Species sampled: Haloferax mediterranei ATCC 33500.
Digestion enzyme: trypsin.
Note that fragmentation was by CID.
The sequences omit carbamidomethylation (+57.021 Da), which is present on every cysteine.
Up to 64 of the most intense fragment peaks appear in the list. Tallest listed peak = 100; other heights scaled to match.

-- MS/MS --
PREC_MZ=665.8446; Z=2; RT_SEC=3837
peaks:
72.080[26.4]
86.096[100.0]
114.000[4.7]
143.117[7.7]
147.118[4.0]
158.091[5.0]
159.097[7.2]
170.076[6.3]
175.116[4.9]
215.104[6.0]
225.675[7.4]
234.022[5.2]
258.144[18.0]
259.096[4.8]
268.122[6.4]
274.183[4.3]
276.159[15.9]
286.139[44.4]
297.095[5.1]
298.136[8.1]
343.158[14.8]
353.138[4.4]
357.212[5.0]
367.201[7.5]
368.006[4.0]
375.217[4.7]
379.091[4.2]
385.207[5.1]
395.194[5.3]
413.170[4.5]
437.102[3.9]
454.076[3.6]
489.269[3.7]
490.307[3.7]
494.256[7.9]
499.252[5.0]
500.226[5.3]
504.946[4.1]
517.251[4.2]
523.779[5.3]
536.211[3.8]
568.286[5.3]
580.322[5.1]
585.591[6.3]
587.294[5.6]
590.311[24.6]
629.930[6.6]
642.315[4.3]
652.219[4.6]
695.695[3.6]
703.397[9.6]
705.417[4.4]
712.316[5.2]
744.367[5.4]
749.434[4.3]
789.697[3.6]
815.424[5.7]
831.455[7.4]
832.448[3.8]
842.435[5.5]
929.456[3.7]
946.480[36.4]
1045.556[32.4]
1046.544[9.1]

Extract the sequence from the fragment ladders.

Precursor (2+) at m/z 665.8446: neutral mass 1329.675 Da.

y series, C-terminal residue first, counted from water plus a proton (19.018):
y2 276.159: +257.141 = possibly E + K, or R + T (order not shown)
y3 375.217: +99.058 = V
y? 489.269: +114.052 = tentatively N, or G + G
y? 590.311: +101.042 = T
y? 703.397: +113.086 = L/I
y? 831.455: +128.058 = Q
y? 946.480: +115.025 = D
y? 1045.556: +99.076 = V
Gap between the last y ion and the whole peptide (MH+): 285.13 = possibly E + R (order not shown)

b series, N-terminal end first, starting from the mass of a proton (1.007):
b? 286.139: +285.132 = possibly E + R, or V + W (order not shown)
b? 385.207: +99.068 = V
b? 500.226: +115.019 = D
b? 842.435: +342.209 = a stretch of undetermined residues

Partial sequence: [gap 285.132]VDQLT[gap 114.052]V[gap 257.141]. L is written for L/I.

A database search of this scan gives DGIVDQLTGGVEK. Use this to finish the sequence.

The gap of 285.132 is DGI, calculated 285.132.
The gap of 114.052 is GG, calculated 114.043.
The gap of 257.141 is EK, calculated 257.138.
The peptide's calculated mass is 1329.678 Da.

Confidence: 99%
Peak annotations:
276.159	y(2) +EK
375.217	y(3) +V
489.269	y(5) +GG
590.311	y(6) +T
703.397	y(7) +L
831.455	y(8) +Q
946.480	y(9) +D
1045.556	y(10) +V
286.139	b(3) +DGI
385.207	b(4) +V
500.226	b(5) +D
842.435	b(8) +QLT
357.212	y(3)-H2O
929.456	y(9)-NH3
367.201	b(4)-H2O
258.144	a(3)
215.104	internal VD
343.158	internal VDQ
72.080	V immonium
86.096	L/I immonium